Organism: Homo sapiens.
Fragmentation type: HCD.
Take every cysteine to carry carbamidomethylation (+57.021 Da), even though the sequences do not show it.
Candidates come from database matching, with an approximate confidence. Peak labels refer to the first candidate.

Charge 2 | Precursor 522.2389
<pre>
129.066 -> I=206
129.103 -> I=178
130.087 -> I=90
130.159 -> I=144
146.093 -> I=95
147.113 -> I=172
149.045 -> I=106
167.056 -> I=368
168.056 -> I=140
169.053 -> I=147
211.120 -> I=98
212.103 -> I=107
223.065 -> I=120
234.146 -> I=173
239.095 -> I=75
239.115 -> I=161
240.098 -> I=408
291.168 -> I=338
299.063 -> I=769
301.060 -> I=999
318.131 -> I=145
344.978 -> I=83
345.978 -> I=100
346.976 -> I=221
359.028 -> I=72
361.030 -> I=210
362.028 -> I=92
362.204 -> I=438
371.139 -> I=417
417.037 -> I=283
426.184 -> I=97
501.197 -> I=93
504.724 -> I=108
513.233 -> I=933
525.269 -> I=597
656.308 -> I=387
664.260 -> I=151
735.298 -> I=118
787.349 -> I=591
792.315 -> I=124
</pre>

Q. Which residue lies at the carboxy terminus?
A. Lysine [K].

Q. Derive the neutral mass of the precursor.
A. The expression (m/z − 1.00728) × 2 evaluates to 1042.463 Da.

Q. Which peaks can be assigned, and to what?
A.
int. AG	129.07
y1-H2O+	129.10
y1-NH3+	130.09
y1+	147.11
y2+	234.15
b2-H2O+	239.12
b2-NH3+	240.10
y3+	291.17
y4+	362.20
b3-NH3+	371.14
b4-H2O+	501.20
prec-H2O++	513.23
y5+	525.27
y6+	656.31
b5-H2O+	664.26
b6-H2O+	735.30
y7+	787.35
b7-H2O+	792.32

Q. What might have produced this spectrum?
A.
1. QQMMYAGSK, 99%